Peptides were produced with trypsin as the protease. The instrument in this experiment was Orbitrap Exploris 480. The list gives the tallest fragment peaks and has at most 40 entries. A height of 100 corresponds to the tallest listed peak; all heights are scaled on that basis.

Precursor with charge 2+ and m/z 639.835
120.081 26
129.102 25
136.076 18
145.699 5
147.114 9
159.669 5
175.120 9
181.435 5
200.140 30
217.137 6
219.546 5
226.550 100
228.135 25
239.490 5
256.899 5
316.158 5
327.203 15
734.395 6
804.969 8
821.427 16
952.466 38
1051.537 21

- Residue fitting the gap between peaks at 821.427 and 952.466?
  A difference of 131.039 is observed; it matches methionine (M), residue mass 131.040.

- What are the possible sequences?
  NLVMSFNQIGR
Probability: 99%

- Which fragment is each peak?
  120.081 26 imm(F)
129.102 25 unknown
136.076 18 unknown
145.699 5 unknown
147.114 9 unknown
159.669 5 unknown
175.120 9 y1
181.435 5 unknown
200.140 30 a2
217.137 6 unknown
219.546 5 unknown
226.550 100 unknown
228.135 25 b2
239.490 5 unknown
256.899 5 unknown
316.158 5 unknown
327.203 15 b3
734.395 6 y6
804.969 8 unknown
821.427 16 y7
952.466 38 y8
1051.537 21 y9

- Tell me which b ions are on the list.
  b2 and b3.

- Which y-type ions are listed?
  y1, y6, y7, y8 and y9.

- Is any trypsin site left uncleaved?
  No missed cleavages.

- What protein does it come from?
  ATP synthase subunit gamma, mitochondrial (DAEQUDRAFT_731965, A0A165LXX9, Daedalea quercina), residues 148 to 158; it is shared, with other genes numbering 1.